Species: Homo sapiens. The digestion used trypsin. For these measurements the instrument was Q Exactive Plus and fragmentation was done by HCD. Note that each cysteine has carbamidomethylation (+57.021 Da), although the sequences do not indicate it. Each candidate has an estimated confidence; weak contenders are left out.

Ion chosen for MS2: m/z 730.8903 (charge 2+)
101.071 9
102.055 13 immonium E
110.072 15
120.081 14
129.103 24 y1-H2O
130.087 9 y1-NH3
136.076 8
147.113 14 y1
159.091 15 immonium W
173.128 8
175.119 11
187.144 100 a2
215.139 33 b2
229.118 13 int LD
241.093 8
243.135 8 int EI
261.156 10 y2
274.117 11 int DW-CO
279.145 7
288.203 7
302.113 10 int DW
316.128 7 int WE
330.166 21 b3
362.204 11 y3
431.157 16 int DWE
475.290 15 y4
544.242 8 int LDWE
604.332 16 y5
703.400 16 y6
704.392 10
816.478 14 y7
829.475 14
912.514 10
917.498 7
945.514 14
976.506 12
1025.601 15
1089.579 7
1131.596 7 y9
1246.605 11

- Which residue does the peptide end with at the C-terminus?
  Lysine (K).

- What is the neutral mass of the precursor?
  1459.766 Da [(m/z − 1.00728) × 2].

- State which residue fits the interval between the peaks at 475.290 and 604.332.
  Measured gap 129.042 versus residue mass 129.043: a match to glutamate (E).

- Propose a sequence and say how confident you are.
  1) TLDWEIVELTNK 99%

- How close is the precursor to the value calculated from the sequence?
  Error +7.0 ppm vs. calculated m/z 730.8852.